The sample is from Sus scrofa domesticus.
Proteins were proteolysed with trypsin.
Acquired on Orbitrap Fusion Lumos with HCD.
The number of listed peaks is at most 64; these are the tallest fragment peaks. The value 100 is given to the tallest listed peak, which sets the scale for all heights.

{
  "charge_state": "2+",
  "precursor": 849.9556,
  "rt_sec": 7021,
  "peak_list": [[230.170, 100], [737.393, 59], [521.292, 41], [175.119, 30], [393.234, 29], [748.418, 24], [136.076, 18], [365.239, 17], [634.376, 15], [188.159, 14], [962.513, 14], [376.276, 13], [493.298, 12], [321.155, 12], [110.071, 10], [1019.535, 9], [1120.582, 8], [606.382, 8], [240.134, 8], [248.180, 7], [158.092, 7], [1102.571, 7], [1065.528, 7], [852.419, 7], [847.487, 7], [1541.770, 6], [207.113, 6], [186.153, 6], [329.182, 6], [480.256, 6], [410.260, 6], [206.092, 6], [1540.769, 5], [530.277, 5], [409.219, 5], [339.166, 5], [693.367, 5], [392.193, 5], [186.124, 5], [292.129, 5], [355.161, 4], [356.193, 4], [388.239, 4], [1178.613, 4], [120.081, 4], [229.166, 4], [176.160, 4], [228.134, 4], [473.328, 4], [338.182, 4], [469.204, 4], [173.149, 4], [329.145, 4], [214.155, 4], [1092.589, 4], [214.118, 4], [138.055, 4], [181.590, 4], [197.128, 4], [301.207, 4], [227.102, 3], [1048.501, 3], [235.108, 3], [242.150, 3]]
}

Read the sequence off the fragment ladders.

The precursor has m/z 849.9556 and charge 2+, which gives a neutral mass of 1697.897 Da.

y series, C-terminal residue first, counted from water plus a proton (19.018):
y1 175.119: +156.101 = R
y2 338.182: +163.063 = Y
y3 409.219: +71.037 = A
y4 480.256: +71.037 = A
y? 737.393: +257.137 = maybe R + T; order not shown
y? 852.419: +115.026 = D
y? 1065.528: +213.109 = maybe G + R, or N + V; order not shown
y? 1178.613: +113.085 = L/I
Whole peptide (MH+) minus the last y ion: 520.29 = maybe Q + Y, after taking off the terminal +229.16; order not shown

b series, N-terminal end first, starting from the mass of a proton (1.007):
b1 393.234: +392.227 = Y with the terminal +229.16
b2 521.292: +128.058 = Q
b3 634.376: +113.084 = L/I
b4 748.418: +114.042 = N
b5 847.487: +99.069 = V
b6 962.513: +115.026 = D
b7 1019.535: +57.022 = G
b8 1120.582: +101.047 = T

The complement of y 480.256 lies 99.07 from b 1120.582: V

matched_peptide = (+229.16)-YQINVDGTVAAYR; calculated_mass = 1697.894 Da. Caveat: nothing in these steps tells L from I.

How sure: confident
Peaks accounted for:
136.076 → immonium Y
158.092 → y1-NH3+
175.119 → y1+
186.124 → internal NV-CO
207.113 → internal AY-CO
214.118 → internal NV
214.155 → internal QI-CO
228.134 → internal IN
230.170 → intact tag
235.108 → internal AY
242.150 → internal QI
321.155 → y2-NH3+
329.145 → internal NVD
329.182 → internal GTVA
338.182 → y2+
356.193 → internal QIN
365.239 → a1+
392.193 → y3-NH3+
393.234 → b1+
409.219 → y3+
480.256 → y4+
493.298 → a2+
521.292 → b2+
606.382 → a3+
634.376 → b3+
737.393 → y7+
748.418 → b4+
847.487 → b5+
852.419 → y8+
962.513 → b6+
1019.535 → b7+
1048.501 → y10-NH3+
1065.528 → y10+
1092.589 → a8+
1102.571 → b8-H2O+
1120.582 → b8+
1178.613 → y11+